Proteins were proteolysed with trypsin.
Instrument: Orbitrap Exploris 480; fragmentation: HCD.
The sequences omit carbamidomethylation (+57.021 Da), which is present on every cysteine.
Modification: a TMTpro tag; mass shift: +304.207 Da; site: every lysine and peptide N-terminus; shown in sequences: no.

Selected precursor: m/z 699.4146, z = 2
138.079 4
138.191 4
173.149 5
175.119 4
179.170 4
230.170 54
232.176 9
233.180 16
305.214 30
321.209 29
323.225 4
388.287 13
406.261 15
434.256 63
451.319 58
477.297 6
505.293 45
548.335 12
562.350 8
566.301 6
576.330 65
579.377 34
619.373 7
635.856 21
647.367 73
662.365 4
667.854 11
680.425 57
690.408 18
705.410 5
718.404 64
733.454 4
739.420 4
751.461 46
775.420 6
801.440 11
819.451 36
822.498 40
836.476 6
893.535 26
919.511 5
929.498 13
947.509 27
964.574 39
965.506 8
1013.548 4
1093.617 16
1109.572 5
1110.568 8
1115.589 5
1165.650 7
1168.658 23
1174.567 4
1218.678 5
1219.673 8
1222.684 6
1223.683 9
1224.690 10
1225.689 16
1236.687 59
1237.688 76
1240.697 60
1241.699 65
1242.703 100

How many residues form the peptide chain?
It contains 8 residues.

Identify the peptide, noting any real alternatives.
EAAAATQK, probability 99%

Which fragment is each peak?
647.367 [b(4)], 576.330 [b(3)], 718.404 [b(5)], 434.256 [b(1)], 451.319 [y(1)], 680.425 [y(3)], 751.461 [y(4)], 505.293 [b(2)], 822.498 [y(5)], 964.574 [y(7)], 819.451 [b(6)], 579.377 [y(2)], 305.214 [whole tag], 947.509 [b(7)], 893.535 [y(6)], 690.408 [parent-H2O^2], 406.261 [a(1)], 929.498 [b(7)-H2O], 548.335 [a(3)], 801.440 [b(6)-H2O], 562.350 [y(2)-NH3], 619.373 [a(4)], 477.297 [a(2)], 919.511 [a(7)], 733.454 [y(4)-H2O]

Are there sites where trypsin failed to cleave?
Zero.

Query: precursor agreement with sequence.
By calculation the m/z is 699.4158, which means an error of -1.8 ppm.

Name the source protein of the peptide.
Plectin (PLEC, Q15149), residues 1879 to 1886.

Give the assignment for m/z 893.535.
Assignment for m/z 893.535: y(6), i.e. the last 6 residues (AAATQK), charge 1+.